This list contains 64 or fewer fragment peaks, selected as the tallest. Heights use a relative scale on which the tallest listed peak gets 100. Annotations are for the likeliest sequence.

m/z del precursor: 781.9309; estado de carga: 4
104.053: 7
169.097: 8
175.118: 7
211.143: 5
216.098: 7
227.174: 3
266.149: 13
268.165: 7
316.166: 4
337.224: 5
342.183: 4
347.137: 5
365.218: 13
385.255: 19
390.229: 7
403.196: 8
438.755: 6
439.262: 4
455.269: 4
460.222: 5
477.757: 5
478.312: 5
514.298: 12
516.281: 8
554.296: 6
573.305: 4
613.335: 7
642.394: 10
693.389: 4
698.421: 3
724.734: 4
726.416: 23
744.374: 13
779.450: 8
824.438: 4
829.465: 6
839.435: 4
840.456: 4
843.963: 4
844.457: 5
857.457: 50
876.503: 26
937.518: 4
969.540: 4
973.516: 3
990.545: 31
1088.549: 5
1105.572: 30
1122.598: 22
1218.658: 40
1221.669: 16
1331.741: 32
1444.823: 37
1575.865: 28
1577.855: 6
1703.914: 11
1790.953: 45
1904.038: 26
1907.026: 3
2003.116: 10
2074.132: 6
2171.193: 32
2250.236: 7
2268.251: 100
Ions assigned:
ion	m/z
y20	2268.251
b8	857.457
y15	1790.953
y10	1218.658
y12	1444.823
y11	1331.741
y19	2171.193
y8	990.545
y9	1105.572
y13	1575.865
y7	876.503
y16	1904.038
b7	726.416
b11	1122.598
y3	385.255
b12	1221.669
int. PPAV	365.218
int. PPA	266.149
y4	514.298
y14	1703.914
y5	642.394
y17	2003.116
int. PAFS	403.196
int. PA	169.097
b5	516.281
y6	779.450
y20-H2O	2250.236
int. SQ	216.098
imm(M)	104.053
b6	613.335
int. PAV	268.165
y6++	390.229
y1	175.118
y7++	438.755
y18	2074.132
a8	829.465
int. SQM	347.137
int. ISQM	460.222
b2	211.143
y9-NH3	1088.549
int. PAF	316.166
int. PLM	342.183
int. LL	227.174
y8-NH3	973.516
a7	698.421
Top candidate: LPAFSPLMPPAVISQMLLLDNPHKEPIR (99%)
PTMs: none
Formula: C144H234N36O37S2
Calculated monoisotopic mass: 3123.6977 Da
Matched intensity: 89%
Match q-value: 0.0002
Stretches of unproven order: L1-P2, A3-S5, P26-I27

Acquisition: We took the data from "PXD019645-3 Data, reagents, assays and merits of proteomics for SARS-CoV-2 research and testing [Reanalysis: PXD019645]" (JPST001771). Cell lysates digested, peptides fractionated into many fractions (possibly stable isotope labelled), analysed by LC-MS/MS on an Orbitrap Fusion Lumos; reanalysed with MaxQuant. The digestion used trypsin. The data come from Orbitrap Fusion Lumos.